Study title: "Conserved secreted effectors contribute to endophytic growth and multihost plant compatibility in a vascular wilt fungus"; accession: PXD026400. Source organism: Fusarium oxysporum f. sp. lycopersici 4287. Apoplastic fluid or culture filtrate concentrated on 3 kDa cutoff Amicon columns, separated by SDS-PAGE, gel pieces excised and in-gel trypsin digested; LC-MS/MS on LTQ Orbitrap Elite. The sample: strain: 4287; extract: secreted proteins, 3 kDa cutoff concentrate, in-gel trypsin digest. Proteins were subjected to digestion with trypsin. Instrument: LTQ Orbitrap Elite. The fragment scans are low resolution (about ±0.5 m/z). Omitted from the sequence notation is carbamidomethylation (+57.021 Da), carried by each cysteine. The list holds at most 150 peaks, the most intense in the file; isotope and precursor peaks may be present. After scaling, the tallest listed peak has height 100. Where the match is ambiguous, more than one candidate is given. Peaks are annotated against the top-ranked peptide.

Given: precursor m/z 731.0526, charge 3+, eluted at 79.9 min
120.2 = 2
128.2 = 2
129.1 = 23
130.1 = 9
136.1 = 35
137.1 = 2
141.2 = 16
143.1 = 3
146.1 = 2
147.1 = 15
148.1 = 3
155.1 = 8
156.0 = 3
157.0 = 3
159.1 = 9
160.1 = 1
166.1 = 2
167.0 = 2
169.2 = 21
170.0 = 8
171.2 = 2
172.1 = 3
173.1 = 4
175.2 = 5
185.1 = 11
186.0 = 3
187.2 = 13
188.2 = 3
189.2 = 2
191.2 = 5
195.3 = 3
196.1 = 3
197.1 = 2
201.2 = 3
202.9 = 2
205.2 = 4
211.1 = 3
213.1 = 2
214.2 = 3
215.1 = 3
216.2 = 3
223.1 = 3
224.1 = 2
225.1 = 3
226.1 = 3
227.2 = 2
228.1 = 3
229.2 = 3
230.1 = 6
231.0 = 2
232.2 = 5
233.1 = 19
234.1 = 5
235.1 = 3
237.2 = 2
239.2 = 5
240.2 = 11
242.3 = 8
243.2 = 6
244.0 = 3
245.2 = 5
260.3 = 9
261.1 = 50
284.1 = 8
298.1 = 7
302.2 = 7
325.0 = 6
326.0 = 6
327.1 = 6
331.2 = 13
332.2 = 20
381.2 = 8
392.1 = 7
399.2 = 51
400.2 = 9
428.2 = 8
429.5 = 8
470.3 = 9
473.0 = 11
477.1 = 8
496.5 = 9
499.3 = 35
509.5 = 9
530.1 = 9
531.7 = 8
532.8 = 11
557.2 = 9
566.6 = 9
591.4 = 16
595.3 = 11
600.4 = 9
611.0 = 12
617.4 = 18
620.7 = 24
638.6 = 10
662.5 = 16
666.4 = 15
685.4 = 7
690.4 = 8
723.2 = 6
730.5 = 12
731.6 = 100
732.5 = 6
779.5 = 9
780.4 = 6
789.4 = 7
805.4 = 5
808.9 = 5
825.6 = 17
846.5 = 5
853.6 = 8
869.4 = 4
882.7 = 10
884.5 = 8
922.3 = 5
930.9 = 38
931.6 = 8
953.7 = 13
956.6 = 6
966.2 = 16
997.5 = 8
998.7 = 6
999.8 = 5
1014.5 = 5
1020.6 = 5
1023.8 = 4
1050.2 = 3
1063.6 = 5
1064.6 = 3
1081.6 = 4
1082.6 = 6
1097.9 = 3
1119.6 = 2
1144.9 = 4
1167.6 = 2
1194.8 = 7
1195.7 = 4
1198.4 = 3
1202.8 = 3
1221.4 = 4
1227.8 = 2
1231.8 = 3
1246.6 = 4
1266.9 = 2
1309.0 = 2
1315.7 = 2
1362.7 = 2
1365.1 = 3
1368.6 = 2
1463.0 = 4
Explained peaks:
147.1	y1 +K
260.3	y2 +L
331.2	y3 +A
499.3	y5 +PA
662.5	y6 +Y
825.6	y7 +Y
953.7	y8 +K
1081.6	y9 +Q
1194.8	y10 +I
399.2	y10(3+)
789.4	y14(2+)
853.6	y15(2+) +E
620.7	y17(3+) +PG
966.2	y18(2+) +A
261.1	b2 +YP
332.2	b3 +A
884.5	b9
997.5	b10 +L
129.1	y1-H2O
242.3	y2-H2O
1063.6	y9-H2O
611.0	b12-H2O(2+)
233.1	a2
930.9	y17(2+) or b17(2+)
136.1	Y immonium
1064.6	y9-H2O isotope
1195.7	y10 isotope
ID: YPAPGEDPGLIQKYYPAALK (0.99)
Mods: none
Chemical formula: C104H155N23O29
Monoisotopic mass: 2190.1361 Da
Precursor error: -0.1 ppm
Bonds covered: 14 of 19
Source protein: glucan endo-1,6-beta-glucosidase (FOXG_02921, A0A0J9UID5)
Position in protein: 246-265
Organism: Fusarium oxysporum
Neutral mass: 2190.136 Da